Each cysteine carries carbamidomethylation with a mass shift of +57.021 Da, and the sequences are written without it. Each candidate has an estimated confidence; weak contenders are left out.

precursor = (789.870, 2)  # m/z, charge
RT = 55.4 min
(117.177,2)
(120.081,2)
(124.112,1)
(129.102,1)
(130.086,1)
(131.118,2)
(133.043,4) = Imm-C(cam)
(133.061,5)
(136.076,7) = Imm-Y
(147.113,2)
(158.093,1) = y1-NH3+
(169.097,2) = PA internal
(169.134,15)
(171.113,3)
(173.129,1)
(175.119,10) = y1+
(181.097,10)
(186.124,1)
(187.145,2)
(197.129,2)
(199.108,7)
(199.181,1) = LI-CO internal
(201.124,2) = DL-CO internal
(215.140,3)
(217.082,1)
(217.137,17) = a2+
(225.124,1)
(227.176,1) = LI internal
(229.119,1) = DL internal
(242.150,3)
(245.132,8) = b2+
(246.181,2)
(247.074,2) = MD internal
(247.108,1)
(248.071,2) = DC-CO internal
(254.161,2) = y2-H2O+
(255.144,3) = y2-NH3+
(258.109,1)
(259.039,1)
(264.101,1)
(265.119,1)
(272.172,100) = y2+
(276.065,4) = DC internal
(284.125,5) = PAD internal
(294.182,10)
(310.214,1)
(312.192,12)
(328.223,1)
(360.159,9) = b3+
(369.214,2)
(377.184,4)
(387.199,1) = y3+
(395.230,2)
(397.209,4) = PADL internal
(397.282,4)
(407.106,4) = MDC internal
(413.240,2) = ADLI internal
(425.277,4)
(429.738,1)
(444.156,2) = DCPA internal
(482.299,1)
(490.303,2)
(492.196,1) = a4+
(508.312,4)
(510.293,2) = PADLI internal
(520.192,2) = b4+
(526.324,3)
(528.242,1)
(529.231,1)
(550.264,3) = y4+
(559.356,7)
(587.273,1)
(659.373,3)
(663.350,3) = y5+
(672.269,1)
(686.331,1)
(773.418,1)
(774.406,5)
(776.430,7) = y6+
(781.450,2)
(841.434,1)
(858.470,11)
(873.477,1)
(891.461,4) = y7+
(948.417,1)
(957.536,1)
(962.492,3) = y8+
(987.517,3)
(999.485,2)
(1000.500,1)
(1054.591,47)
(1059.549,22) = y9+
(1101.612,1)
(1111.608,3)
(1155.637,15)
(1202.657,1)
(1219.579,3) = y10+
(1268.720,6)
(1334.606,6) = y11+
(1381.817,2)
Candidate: IMDCPADLIYDPR
Assignment confidence: 99%
Other contenders: -
Formula: C68H107N17O22S2 | Intensity explained: 50% | Cleavages seen: 11 of 12 | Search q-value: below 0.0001 | Measured neutral mass: 1577.725 Da

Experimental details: The protease here was trypsin. Fragmentation was carried out by HCD.